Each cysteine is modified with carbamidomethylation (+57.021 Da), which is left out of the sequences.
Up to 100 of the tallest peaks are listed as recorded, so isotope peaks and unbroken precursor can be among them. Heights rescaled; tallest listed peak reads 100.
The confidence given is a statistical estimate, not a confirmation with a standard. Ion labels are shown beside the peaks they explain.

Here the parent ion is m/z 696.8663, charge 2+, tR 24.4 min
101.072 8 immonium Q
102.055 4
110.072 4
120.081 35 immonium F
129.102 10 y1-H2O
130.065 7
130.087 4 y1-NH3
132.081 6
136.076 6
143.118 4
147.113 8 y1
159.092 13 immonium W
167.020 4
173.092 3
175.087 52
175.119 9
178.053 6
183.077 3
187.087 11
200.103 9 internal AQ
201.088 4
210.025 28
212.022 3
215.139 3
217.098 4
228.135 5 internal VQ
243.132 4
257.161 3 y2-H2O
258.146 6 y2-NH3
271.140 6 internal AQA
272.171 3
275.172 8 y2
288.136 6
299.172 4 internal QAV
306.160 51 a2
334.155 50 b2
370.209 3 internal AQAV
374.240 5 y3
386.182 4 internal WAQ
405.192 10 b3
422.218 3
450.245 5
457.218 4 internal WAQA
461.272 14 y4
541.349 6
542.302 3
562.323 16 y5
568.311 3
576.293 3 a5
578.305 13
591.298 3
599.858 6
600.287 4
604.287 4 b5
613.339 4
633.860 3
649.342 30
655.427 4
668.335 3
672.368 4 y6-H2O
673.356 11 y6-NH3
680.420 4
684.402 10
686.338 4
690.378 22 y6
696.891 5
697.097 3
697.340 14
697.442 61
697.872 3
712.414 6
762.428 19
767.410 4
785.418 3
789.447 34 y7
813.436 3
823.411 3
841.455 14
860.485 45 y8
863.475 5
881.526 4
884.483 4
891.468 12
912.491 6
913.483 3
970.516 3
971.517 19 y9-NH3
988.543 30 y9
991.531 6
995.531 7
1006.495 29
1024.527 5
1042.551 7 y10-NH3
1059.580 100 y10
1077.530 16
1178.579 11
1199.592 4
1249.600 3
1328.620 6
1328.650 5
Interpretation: FWAQAVQTSVQK (firm, 99%)
Calculated monoisotopic mass: 1391.7197 Da
Explained intensity: 50%
Backbone bonds with an ion: 10 of 11
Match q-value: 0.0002
Source protein: Uncharacterized protein (ACA1_306820, L8GRX4)
Observed mass: 1391.718 Da

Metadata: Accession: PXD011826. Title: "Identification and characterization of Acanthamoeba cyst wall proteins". Material from Acanthamoeba castellanii str. Neff was analysed. Sample details: strain: Neff; material: purified mature cyst walls. Protein cleavage by trypsin.